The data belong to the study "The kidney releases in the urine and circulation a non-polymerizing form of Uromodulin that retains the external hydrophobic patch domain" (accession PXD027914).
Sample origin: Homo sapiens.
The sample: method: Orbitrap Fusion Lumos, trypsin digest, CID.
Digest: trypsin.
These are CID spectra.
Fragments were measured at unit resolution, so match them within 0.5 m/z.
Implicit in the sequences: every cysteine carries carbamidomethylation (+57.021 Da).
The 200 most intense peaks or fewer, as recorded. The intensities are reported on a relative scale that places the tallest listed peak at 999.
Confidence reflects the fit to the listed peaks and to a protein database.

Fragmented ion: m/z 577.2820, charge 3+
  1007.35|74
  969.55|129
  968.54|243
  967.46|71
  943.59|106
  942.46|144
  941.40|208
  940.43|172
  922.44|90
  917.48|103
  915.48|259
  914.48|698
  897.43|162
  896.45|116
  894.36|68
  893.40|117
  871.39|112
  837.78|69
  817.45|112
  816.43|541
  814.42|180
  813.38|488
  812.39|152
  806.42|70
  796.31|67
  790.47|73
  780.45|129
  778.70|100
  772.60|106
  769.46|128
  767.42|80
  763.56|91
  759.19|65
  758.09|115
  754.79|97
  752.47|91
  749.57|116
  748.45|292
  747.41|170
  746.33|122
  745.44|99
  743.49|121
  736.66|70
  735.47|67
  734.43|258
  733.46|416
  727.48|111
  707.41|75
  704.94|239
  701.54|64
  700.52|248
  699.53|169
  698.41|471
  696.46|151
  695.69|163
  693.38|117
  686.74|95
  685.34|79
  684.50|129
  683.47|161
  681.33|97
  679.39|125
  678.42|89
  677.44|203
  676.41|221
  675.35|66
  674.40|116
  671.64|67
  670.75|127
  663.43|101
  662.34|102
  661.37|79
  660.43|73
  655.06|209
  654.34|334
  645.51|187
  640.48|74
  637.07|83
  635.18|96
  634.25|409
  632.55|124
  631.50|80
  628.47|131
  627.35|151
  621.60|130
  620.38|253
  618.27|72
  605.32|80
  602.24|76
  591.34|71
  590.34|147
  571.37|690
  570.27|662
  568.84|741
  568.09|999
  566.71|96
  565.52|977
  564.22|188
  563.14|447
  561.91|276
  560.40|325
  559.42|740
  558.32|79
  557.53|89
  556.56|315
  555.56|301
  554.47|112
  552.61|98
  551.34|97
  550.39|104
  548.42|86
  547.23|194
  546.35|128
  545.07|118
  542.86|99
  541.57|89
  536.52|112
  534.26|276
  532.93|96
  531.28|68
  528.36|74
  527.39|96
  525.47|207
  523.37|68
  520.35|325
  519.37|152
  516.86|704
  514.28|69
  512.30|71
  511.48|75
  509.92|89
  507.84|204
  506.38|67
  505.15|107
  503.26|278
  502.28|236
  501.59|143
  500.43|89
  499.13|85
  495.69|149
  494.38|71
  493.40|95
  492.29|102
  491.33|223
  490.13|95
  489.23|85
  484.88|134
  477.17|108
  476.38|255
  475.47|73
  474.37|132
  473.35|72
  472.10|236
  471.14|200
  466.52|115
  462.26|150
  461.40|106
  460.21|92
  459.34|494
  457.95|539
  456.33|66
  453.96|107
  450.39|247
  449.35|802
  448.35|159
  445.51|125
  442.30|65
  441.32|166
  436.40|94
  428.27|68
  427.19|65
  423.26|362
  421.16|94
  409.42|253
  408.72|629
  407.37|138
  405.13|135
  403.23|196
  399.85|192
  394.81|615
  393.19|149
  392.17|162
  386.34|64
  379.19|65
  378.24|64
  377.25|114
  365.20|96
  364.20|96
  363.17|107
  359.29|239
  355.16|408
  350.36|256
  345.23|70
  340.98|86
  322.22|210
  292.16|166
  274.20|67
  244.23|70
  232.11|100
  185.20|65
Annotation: {"322.22": "y2 +FR", "423.26": "y3 +T", "570.27": "y4 +F", "698.41": "y5 +Q", "813.38": "y6 +D", "914.48": "y7 +T", "457.95": "y7^2", "676.41": "y12^2", "379.19": "b4", "563.14": "b6 +SP", "620.38": "b7 +G", "359.29": "b8^2 +P", "816.43": "b9 +V", "408.72": "b9^2", "917.48": "b10 +T", "459.34": "b10^2", "516.86": "b11^2 +D", "654.34": "b13^2 +QF", "704.94": "b14^2 +T", "602.24": "b7-H2O", "571.37": "precursor-H2O^3", "564.22": "b6 iso1", "699.53": "y5 iso1", "814.42": "y6 iso1", "817.45": "b9 iso1", "915.48": "y7 iso1"}
Top candidate: SGPHSPGPVTDQFTFR (prob. 0.99)
Explained intensity: 26%
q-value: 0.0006
Protein's organism: Homo sapiens
Precursor neutral mass: 1728.824 Da
Cleavage: one end was not made by the enzyme
Residues the ladder does not order: S1-H4, S5-P6, F15-R16